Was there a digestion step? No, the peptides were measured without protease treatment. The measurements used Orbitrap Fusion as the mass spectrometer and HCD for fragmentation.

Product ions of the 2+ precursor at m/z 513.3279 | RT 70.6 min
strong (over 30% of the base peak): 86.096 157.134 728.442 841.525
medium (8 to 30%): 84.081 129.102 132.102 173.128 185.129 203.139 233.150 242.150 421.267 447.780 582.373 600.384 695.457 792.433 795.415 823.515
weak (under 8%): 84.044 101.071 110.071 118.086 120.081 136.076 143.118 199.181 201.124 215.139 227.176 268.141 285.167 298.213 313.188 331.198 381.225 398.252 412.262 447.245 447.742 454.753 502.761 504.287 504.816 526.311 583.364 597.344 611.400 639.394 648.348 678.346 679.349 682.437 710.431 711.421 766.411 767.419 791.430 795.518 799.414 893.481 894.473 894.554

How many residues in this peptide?
Its length is 9 residues.

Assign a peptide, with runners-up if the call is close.
ALLQRIQAL 99%

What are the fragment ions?
84.04 immonium Q-NH3, 86.10 immonium L/I, 101.07 immonium Q, 132.10 y1+, 157.13 a2+, 185.13 b2+, 199.18 int. LL-CO, 203.14 y2+, 227.18 int. LL, 242.15 int. LQ, 285.17 int. QR, 298.21 b3+, 313.19 y3-H2O+, 331.20 y3+, 398.25 int. LQR, 412.26 b7++, 421.27 y7++, 447.78 b8++, 504.82 parent-NH3++, 526.31 int. QRIQ, 582.37 b5+, 600.38 y5+, 695.46 b6+, 711.42 y6-NH3+, 728.44 y6+, 795.52 a7+, 823.52 b7+, 841.53 y7+, 894.55 b8+

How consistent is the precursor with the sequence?
That is an error of +1.9 ppm, since the calculated m/z is 513.3269.

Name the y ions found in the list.
y1, y2, y3, y5, y6 and y7.

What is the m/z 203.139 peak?
Peak m/z 203.139 -> y2+: the last 2 residues (AL), charge 1+.